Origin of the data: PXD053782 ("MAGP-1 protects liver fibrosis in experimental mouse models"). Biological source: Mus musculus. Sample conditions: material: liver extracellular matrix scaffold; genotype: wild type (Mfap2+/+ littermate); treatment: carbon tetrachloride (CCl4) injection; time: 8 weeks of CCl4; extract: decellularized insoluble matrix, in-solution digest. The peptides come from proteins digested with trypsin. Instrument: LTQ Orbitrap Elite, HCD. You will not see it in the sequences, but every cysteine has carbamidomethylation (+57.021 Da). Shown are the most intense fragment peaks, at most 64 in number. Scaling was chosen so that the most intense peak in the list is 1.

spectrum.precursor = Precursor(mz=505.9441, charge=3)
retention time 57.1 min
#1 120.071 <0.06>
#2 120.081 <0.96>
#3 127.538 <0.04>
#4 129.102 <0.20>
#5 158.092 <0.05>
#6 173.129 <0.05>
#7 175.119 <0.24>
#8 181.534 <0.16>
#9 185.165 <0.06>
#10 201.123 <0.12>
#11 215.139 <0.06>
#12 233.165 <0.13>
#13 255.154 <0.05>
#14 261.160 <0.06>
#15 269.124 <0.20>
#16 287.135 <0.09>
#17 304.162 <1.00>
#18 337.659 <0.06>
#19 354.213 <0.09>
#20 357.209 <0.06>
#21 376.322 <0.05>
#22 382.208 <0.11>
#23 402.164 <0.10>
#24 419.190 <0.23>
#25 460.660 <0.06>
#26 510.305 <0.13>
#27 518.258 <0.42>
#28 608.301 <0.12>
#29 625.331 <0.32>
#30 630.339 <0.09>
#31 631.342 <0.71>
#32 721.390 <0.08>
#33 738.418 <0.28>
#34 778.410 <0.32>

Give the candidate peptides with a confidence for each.
DLKPGNIFLVDER
Reliability: 0.99

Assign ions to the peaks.
F immonium at 120.08, y1-NH3 at 158.09, y1 at 175.12, a2 at 201.12, int IF-CO at 233.17, int IF at 261.16, int PGN at 269.12, y2-NH3 at 287.14, y2 at 304.16, int PGNI at 382.21, y3-NH3 at 402.16, y3 at 419.19, y4 at 518.26, b6-NH3 at 608.30, b6 at 625.33, y5 at 631.34, b7-NH3 at 721.39, b7 at 738.42, y6 at 778.41

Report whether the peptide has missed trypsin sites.
None were missed.